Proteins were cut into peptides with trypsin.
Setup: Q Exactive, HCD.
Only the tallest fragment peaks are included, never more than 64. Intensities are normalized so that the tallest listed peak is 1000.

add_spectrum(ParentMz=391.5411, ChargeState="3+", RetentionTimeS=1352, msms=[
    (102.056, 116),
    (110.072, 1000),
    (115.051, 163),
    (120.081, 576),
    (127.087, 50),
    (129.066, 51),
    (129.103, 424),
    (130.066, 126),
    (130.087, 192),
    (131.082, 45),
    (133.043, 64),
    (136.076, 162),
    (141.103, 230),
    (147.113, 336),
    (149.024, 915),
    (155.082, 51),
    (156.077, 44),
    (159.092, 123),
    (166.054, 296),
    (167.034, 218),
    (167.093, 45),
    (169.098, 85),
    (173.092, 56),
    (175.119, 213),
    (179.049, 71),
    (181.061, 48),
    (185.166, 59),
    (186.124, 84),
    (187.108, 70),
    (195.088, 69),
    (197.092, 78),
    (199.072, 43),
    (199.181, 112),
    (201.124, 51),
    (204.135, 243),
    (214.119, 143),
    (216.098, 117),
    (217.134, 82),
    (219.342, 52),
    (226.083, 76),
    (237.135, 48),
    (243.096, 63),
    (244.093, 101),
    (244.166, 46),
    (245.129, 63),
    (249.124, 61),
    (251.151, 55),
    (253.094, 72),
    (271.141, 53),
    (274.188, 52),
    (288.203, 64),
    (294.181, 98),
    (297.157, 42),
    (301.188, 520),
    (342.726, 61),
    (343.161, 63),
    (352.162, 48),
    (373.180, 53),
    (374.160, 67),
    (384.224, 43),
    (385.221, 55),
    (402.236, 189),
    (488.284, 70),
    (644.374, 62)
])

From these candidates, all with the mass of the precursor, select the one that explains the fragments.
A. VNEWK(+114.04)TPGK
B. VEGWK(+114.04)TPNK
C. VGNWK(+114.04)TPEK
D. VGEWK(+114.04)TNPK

Answer: A

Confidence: high, 99%
Assignments: y3 = 301.188; y1-H2O = 129.103; y1 = 147.113; y2 = 204.135; y1-NH3 = 130.087; y4 = 402.236; b2 = 214.119; imm(W) = 159.092; imm(E) = 102.056; a2 = 186.124; b2-NH3 = 197.092; y2-NH3 = 187.108; b3 = 343.161; y5 = 644.374; y4-H2O = 384.224